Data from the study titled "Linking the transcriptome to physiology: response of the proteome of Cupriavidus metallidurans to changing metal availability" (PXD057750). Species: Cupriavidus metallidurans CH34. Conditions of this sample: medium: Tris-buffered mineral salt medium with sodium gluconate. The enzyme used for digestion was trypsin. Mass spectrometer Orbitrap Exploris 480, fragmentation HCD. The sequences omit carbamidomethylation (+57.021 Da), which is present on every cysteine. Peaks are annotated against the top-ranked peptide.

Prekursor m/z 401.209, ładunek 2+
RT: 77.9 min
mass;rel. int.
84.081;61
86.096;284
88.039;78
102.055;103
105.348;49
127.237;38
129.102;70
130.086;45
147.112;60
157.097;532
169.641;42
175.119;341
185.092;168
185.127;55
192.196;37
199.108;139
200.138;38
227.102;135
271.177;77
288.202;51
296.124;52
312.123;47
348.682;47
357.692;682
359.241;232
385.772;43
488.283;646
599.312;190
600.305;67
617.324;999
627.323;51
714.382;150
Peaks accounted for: 175.119 (y_1); 288.202 (y_2); 359.241 (y_3); 488.283 (y_4); 617.324 (y_5); 714.382 (y_6); 357.692 (y_6 2+); 185.092 (b_2); 271.177 (y_2-NH3); 599.312 (y_5-H2O); 600.305 (y_5-NH3); 348.682 (y_6-H2O 2+); 296.124 (b_3-H2O); 157.097 (a_2); 185.127 (internal-AI); 199.108 (internal-PE-CO); 227.102 (internal-PE); 86.096 (Imm-L/I); 102.055 (Imm-E)
Best match: SPEEAIR 99%
Monoisotopic mass: 800.4028 Da
Explained intensity: 88%
Bonds covered: 6 of 6
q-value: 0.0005
Peptide ends: one end was not made by the enzyme